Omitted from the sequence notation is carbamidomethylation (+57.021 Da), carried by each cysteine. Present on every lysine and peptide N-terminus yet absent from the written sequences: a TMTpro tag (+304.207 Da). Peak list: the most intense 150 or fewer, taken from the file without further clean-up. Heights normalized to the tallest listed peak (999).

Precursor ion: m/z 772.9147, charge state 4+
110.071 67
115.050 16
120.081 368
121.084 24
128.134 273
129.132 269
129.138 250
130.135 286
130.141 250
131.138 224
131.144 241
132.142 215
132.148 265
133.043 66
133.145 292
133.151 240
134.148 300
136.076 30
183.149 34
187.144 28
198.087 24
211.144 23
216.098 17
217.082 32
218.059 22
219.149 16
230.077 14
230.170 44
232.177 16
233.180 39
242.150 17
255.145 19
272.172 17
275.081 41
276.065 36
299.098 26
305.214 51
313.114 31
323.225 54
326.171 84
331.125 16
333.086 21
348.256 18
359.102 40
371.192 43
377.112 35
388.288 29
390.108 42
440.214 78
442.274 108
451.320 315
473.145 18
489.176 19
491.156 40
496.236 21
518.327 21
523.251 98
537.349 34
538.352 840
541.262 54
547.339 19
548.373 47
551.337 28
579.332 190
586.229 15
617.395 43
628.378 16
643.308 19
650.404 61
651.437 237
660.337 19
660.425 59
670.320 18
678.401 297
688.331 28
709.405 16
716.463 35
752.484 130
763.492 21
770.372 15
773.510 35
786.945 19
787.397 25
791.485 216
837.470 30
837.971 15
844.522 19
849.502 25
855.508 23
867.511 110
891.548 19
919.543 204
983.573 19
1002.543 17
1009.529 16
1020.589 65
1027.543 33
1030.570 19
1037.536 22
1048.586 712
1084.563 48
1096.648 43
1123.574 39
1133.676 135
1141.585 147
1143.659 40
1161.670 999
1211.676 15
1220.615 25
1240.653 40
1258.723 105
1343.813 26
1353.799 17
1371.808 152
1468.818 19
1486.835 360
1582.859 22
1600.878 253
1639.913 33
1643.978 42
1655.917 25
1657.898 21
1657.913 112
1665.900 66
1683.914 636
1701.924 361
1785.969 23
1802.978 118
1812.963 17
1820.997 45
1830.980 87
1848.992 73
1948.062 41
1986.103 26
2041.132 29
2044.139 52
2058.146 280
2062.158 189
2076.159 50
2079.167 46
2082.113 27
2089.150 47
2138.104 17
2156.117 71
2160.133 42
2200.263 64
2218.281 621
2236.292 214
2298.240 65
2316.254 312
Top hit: HHVIQELPLDNTFVGGCDTLSK (prob. 99%)
PTMs: only the fixed ones
Precursor error: -0.4 ppm
Matched intensity: 75%
Marked peaks: 451.320 = y1+, 538.352 = y2+, 651.437 = y3+, 752.484 = y4+, 867.511 = y5+, 1027.543 = y6+, 1084.563 = y7+, 1141.585 = y8+, 1240.653 = y9+, 442.274 = b1+, 579.332 = b2+, 678.401 = b3+, 791.485 = b4+, 919.543 = b5+, 1048.586 = b6+, 1161.670 = b7+, 1258.723 = b8+, 1371.808 = b9+, 1486.835 = b10+, 1600.878 = b11+, 1701.924 = b12+, 1848.992 = b13+, 1948.062 = b14+, 849.502 = y5-H2O+, 1009.529 = y6-H2O+, 1123.574 = y8-H2O+, 1030.570 = b6-H2O+, 1143.659 = b7-H2O+, 1353.799 = b9-H2O+, 1468.818 = b10-H2O+, 1582.859 = b11-H2O+, 1683.914 = b12-H2O+, 1830.980 = b13-H2O+, 551.337 = a2+, 650.404 = a3+, 763.492 = a4+, 891.548 = a5+, 1020.589 = a6+, 1133.676 = a7+, 1343.813 = a9+, 1820.997 = a13+, 115.050 = int(GG), 183.149 = int(LP-CO), 198.087 = int(NT-H2O), 211.144 = int(LP), 216.098 = int(NT), 217.082 = int(DT), 218.059 = int(GC), 230.077 = int(DN), 242.150 = int(IQ), 275.081 = int(GGC), 276.065 = int(CD), 313.114 = int(DNT-H2O), 326.171 = int(PLD), 331.125 = int(DNT), 333.086 = int(GCD), 359.102 = int(CDT-H2O), 371.192 = int(IQE), 377.112 = int(CDT), 390.108 = int(GGCD), 440.214 = int(PLDN), 541.262 = int(PLDNT), 688.331 = int(PLDNTF), 110.071 = Imm-H, 120.081 = Imm-F, 133.043 = Imm-C(cam), 305.214 = intact tag, 128.134 = tag reporter, 129.132 = tag reporter, 129.138 = tag reporter, 130.135 = tag reporter, 130.141 = tag reporter, 131.138 = tag reporter, 131.144 = tag reporter, 132.142 = tag reporter, 132.148 = tag reporter, 133.145 = tag reporter, 133.151 = tag reporter, 134.148 = tag reporter, 121.084 = Imm-F M+1

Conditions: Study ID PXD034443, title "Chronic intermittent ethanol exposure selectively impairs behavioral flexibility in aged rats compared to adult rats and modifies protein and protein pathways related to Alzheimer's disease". The sample is from Rattus norvegicus. Recorded for this sample: material: hippocampus; time: aged (70 weeks old at start); tmt mix: ethanol gavage and water gavage rats; fraction: 1. Protein cleavage by trypsin. MS instrument: Q Exactive HF.